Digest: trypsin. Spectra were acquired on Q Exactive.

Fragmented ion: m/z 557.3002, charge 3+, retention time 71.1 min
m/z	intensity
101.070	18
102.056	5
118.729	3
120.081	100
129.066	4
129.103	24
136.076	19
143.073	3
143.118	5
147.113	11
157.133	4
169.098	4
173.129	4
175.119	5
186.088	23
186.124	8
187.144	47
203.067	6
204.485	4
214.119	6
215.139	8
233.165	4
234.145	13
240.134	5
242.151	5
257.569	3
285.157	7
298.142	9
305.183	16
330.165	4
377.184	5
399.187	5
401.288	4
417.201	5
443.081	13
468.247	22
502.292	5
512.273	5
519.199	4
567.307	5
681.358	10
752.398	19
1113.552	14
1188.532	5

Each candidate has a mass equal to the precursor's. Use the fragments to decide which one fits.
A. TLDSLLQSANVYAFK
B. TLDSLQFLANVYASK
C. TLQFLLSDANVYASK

Candidate B.

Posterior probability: 99%
Assigned peaks:
m/z 101.07: immonium Q
m/z 120.08: immonium F
m/z 129.10: y1-H2O
m/z 136.08: immonium Y
m/z 147.11: y1
m/z 186.09: internal AN
m/z 186.12: internal NV-CO
m/z 187.14: a2
m/z 203.07: internal DS
m/z 214.12: internal NV
m/z 215.14: b2
m/z 234.15: y2
m/z 242.15: internal LQ
m/z 285.16: internal ANV
m/z 305.18: y3
m/z 330.17: b3
m/z 377.18: internal NVY
m/z 399.19: b4-H2O
m/z 417.20: b4
m/z 468.25: y4
m/z 512.27: b5-H2O
m/z 567.31: y5
m/z 681.36: y6
m/z 752.40: y7